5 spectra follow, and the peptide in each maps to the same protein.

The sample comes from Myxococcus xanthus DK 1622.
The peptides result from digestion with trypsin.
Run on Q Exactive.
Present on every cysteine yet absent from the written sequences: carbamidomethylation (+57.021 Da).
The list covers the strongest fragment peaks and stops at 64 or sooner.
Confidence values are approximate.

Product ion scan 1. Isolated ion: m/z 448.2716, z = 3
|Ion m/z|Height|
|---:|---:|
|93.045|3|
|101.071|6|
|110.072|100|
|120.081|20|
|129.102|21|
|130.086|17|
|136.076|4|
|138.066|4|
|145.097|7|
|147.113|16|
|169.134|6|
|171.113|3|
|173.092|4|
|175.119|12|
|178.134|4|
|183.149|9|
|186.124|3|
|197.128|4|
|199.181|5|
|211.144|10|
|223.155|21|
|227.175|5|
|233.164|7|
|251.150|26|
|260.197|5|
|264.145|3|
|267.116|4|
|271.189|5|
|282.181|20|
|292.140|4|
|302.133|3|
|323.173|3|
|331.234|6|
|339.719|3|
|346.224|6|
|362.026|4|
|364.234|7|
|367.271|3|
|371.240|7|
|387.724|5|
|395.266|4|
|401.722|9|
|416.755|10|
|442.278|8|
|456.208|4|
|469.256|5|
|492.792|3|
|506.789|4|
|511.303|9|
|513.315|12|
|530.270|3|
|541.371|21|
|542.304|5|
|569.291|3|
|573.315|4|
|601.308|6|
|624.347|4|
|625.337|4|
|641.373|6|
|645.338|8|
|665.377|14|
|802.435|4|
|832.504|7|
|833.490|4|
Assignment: HLLFPGHPLALK
Posterior probability: 99%
Peaks accounted for: Imm-H at 110.072 | Imm-F at 120.081 | y1-H2O at 129.102 | y1-NH3 at 130.086 | y1 at 147.113 | PL-CO internal at 183.149 | LL-CO internal at 199.181 | PL internal at 211.144 | a2 at 223.155 | LL internal at 227.175 | b2 at 251.150 | y2 at 260.197 | y5 2+ at 271.189 | PLA internal at 282.181 | PGH internal at 292.140 | y3 at 331.234 | y6 2+ at 339.719 | b3-H2O at 346.224 | b3 at 364.234 | PLAL internal at 395.266 | b7 2+ at 401.722 | y8 2+ at 416.755 | b9 2+ at 506.789 | b4 at 511.303 | y5 at 541.371 | b10 2+ at 542.304 | PGHPLA internal at 573.315 | b6 at 665.377 | b7 at 802.435 | y8 at 832.504

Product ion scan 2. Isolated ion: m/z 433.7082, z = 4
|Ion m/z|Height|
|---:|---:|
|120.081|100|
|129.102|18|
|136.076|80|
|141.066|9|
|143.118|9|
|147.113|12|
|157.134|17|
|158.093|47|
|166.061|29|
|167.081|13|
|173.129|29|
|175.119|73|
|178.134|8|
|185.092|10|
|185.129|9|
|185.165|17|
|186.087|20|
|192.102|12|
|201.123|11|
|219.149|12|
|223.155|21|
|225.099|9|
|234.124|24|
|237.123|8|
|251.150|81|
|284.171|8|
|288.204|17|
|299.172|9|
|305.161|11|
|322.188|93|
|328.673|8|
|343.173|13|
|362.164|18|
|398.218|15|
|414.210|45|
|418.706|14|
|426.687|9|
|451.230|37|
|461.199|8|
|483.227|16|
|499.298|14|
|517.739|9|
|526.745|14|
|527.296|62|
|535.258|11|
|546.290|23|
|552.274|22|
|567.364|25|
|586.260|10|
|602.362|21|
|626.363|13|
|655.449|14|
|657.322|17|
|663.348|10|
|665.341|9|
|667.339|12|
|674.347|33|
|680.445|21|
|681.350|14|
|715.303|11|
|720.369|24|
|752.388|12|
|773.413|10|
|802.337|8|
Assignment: LHFVSHDESQTEFR
Posterior probability: 99%
Peaks accounted for: Imm-F at 120.081 | y1-NH3 at 158.093 | y1 at 175.119 | a2 at 223.155 | b2 at 251.150 | y2-NH3 at 305.161 | y2 at 322.188 | b3 at 398.218 | b7 2+ at 418.706 | y3 at 451.230 | b8 2+ at 483.227 | b9-H2O 2+ at 517.739 | b9 2+ at 526.745 | y4 at 552.274
Probably co-isolated: RADAIVQEEIR [z=3] - y2 at 288.204 | b3 at 343.173 | b4 at 414.210 | b5 at 527.296 | y4 at 546.290 | b6 at 626.363 | y5 at 674.347 | y6 at 773.413

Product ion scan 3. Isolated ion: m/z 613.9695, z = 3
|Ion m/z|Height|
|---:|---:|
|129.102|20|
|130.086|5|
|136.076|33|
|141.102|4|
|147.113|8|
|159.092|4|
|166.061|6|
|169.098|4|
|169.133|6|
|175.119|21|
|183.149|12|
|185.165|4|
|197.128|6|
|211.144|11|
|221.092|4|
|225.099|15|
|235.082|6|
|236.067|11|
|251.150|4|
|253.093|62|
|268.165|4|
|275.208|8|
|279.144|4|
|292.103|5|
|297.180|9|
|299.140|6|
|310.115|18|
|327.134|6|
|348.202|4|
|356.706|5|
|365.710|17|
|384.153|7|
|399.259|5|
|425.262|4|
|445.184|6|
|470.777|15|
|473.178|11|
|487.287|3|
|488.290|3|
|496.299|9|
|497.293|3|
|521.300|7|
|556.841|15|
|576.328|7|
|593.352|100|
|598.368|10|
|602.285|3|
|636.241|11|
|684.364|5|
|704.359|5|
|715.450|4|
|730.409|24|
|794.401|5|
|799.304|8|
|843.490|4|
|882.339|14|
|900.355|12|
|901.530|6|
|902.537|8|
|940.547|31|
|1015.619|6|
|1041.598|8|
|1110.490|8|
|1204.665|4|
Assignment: DHGYYYTPIHPAHLR
Posterior probability: 99%
Peaks accounted for: Imm-Y at 136.076 | PA-CO internal at 141.102 | PA internal at 169.098 | y1 at 175.119 | PI-CO internal at 183.149 | PI internal at 211.144 | GY internal at 221.092 | a2 at 225.099 | b2-H2O at 235.082 | IH internal at 251.150 | b2 at 253.093 | b3-H2O at 292.103 | y5 2+ at 297.180 | YY-CO internal at 299.140 | b3 at 310.115 | YY internal at 327.134 | PIH internal at 348.202 | y6 2+ at 365.710 | GYY internal at 384.153 | y3 at 425.262 | a4 at 445.184 | y8 2+ at 470.777 | b4 at 473.178 | y4 at 496.299 | y9 2+ at 521.300 | y5-NH3 at 576.328 | y5 at 593.352 | b5 at 636.241 | y11 2+ at 684.364 | y6 at 730.409 | y13 2+ at 794.401 | b6 at 799.304 | y7 at 843.490 | b7-H2O at 882.339 | b7 at 900.355 | y8 at 940.547 | y9 at 1041.598 | b9 at 1110.490 | y10 at 1204.665

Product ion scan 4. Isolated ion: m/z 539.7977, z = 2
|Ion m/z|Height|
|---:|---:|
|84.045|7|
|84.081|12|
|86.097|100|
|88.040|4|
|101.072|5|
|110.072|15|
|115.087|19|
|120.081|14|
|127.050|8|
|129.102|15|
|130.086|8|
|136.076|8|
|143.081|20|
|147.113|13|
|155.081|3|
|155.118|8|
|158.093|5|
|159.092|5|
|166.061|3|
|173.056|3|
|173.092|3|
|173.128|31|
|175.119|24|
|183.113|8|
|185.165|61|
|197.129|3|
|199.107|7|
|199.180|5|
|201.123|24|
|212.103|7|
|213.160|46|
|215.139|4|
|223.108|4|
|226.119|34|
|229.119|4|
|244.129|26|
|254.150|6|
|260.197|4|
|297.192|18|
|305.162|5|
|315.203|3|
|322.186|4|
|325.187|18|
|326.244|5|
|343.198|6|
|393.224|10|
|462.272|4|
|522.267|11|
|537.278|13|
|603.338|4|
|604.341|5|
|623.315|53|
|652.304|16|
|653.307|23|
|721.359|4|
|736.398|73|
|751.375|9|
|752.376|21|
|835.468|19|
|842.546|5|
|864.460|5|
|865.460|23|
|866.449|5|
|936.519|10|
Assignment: AATVITEAFR
Posterior probability: 99%
Peaks accounted for: Imm-E-H2O at 84.045 | Imm-L/I at 86.097 | a2 at 115.087 | Imm-F at 120.081 | b2 at 143.081 | AT-H2O internal at 155.081 | y1-NH3 at 158.093 | AT internal at 173.092 | TV-CO internal at 173.128 | y1 at 175.119 | TV-H2O internal at 183.113 | IT-H2O internal at 197.129 | TV internal at 201.123 | IT internal at 215.139 | b3-H2O at 226.119 | b3 at 244.129 | y2-NH3 at 305.162 | a4 at 315.203 | y2 at 322.186 | b4-H2O at 325.187 | b4 at 343.198 | y3 at 393.224 | y4 at 522.267 | y5 at 623.315 | y6 at 736.398 | y7 at 835.468 | y8 at 936.519
Probably co-isolated: VIIVDGASFR [z=2] - b2 at 213.160 | b3 at 326.244 | y5 at 537.278 | y6 at 652.304 | y7 at 751.375 | y8 at 864.460

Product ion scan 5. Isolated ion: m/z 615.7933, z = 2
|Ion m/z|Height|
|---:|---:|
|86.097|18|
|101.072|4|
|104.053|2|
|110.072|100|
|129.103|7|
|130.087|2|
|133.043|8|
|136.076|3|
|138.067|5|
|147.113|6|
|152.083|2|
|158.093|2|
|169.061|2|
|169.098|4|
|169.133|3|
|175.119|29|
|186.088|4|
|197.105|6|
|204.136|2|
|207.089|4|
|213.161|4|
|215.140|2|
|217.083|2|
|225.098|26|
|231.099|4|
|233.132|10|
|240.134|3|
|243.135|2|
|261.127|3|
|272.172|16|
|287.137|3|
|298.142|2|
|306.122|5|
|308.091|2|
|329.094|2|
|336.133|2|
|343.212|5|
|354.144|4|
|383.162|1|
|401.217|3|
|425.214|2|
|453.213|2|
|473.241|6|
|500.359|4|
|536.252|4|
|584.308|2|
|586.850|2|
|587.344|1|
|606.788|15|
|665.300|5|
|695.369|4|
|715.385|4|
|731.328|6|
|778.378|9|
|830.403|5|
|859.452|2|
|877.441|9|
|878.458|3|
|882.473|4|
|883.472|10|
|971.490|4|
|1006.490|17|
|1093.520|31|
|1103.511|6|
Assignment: HSEVLEMTER
Posterior probability: 99%
Peaks accounted for: Imm-L/I at 86.097 | Imm-M at 104.053 | Imm-H at 110.072 | y1-NH3 at 158.093 | y1 at 175.119 | a2 at 197.105 | b2-H2O at 207.089 | VL internal at 213.161 | LE-CO internal at 215.140 | SE internal at 217.083 | b2 at 225.098 | TE internal at 231.099 | LE internal at 243.135 | y2-NH3 at 287.137 | b3-H2O at 336.133 | b3 at 354.144 | a4 at 425.214 | b4 at 453.213 | VLEM internal at 473.241 | y4 at 536.252 | prec-H2O 2+ at 606.788 | y5 at 665.300 | y6 at 778.378 | y7 at 877.441 | y8 at 1006.490 | y9 at 1093.520

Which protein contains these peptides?
Peptidase, M16 (Pitrilysin) family (MXAN_5035, Q1D2D3).

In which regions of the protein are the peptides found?
DHGYYYTPIHPAHLR (86-100), HLLFPGHPLALK (148-159), HSEVLEMTER (198-207), LHFVSHDESQTEFR (232-245), AATVITEAFR (314-323).

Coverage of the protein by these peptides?
61 of its 443 residues (14%).